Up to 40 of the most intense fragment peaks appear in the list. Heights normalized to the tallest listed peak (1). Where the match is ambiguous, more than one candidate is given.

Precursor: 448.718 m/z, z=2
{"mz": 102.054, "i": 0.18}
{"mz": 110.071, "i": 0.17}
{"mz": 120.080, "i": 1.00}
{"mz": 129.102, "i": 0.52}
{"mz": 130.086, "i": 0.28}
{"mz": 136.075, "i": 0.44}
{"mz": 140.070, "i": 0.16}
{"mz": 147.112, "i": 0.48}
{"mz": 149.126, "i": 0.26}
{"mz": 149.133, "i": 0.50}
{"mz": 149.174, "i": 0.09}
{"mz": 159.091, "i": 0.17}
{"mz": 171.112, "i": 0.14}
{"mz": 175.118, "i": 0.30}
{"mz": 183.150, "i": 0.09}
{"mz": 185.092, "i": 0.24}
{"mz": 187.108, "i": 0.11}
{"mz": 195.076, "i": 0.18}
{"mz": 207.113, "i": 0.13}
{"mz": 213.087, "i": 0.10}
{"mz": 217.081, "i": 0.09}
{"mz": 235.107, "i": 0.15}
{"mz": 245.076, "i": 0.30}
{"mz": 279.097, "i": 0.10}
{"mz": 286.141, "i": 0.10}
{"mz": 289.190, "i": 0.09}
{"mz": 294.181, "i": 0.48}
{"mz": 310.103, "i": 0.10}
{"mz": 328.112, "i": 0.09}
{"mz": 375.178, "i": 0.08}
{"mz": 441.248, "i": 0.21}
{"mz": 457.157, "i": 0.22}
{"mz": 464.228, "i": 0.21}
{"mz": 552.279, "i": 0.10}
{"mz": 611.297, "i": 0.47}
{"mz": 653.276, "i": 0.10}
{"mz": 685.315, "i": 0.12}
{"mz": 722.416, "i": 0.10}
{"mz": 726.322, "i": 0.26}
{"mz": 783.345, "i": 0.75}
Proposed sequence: IGDFGMTR [0.99]
Modifications: none
Elemental formula: C38H61N11O12S
Calculated mass: 895.4222 Da
Matched intensity: 33%
Bond coverage: 5 of 7
Peak identities: imm F at 120.080, b2 at 171.112, y1 at 175.118, b3 at 286.141, y4 at 464.228, y5 at 611.297, y6 at 726.322, y7 at 783.345

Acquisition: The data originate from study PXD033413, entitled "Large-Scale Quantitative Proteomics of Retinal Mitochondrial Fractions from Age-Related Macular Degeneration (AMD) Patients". The sample comes from Homo sapiens. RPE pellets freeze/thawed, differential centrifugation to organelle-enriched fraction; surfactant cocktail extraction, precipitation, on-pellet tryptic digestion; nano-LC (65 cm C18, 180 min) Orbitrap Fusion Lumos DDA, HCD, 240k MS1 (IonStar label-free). Recorded for this sample: material: retinal pigment epithelium, organelle-enriched fraction; clinical group: early AMD (Minnesota Grading System stage 2). Proteins were cut into peptides with trypsin. Instrument = Orbitrap Fusion Lumos.